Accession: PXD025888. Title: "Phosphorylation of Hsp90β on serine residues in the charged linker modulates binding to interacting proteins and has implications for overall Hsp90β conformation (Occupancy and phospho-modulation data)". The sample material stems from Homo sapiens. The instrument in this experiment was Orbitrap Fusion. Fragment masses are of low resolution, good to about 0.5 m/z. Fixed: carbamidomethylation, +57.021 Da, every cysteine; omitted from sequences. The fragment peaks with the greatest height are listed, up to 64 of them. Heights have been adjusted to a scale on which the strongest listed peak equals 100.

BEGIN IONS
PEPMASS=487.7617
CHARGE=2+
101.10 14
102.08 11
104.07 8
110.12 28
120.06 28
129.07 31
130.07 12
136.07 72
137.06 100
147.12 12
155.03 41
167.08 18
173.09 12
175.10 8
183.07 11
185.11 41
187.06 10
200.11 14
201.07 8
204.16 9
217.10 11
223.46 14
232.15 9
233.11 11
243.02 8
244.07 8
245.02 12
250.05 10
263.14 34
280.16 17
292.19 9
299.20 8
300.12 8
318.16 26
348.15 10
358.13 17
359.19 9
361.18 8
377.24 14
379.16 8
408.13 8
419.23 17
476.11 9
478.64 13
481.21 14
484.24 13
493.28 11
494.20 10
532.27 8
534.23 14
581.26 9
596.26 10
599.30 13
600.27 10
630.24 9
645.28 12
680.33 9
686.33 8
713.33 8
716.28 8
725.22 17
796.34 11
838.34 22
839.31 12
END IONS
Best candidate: K(+8)LEDYYK(+8)
How sure: 0.99
Molecular formula: C33[13C]12H67N5[15N]4O14
Calculated mass: 973.5091 Da
Intensity explained: 37%
Bonds covered: 6 of 6
Measured neutral mass: 973.509 Da
Order not shown by the fragments: none
Annotation:
* 155.03 = y1
* 318.16 = y2
* 481.21 = y3
* 596.26 = y4
* 725.22 = y5
* 838.34 = y6
* 250.05 = b2
* 379.16 = b3
* 137.06 = y1-H2O
* 232.15 = b2-H2O
* 233.11 = b2-NH3
* 361.18 = b3-H2O
* 478.64 = p-H2O++
* 136.07 = Imm-Y
* 839.31 = y6 iso1